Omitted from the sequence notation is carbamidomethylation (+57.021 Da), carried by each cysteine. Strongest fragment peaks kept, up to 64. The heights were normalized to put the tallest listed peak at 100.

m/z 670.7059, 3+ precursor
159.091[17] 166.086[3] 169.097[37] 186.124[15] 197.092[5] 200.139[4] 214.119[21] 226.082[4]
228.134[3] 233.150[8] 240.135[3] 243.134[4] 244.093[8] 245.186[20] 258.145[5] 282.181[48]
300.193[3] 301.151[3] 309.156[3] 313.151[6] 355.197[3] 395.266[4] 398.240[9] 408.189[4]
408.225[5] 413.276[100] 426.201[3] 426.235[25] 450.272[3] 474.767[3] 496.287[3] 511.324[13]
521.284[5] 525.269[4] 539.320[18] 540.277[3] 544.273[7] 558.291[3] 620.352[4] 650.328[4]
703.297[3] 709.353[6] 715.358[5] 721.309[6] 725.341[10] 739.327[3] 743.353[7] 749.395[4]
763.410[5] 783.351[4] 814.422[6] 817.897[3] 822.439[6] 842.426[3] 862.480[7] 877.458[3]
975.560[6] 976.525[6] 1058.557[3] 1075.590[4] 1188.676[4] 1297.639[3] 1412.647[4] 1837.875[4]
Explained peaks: 166.086 y1 +F, 450.272 y4 +GKV, 709.353 y7 +GSD, 822.439 y8 +L, 214.119 b2 +VN, 877.458 b8, 976.525 b9 +V, 1075.590 b10 +V, 1188.676 b11 +I, 197.092 b2-NH3, 1058.557 b10-NH3, 186.124 a2
Putative peptide: VNIEGVQHVVILGSDGKVF (90%)
Elemental formula: C91H148N24O27 | Calculated mass: 2009.0946 Da | Error: +0.6 ppm | Explained intensity: 14% | From protein: Regulator of chromosome condensation (ran-3, Q18211) | Location: 438-456

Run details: Species: Caenorhabditis elegans. Sample details: strain: syp-4::ha(ie29); gfp::cosa-1(meIs8); genotype: HA-tagged SYP-4, GFP-tagged COSA-1; material: meiotic nuclei from germline; time: young adult (48 hours after L1); medium: peptone-enriched nematode growth medium with E. coli OP50; treatment: bait: anti-HA antibody (SYP-4::HA); extract: anti-HA immunoprecipitation, in-gel digestion. The proteins had been digested by chymotrypsin.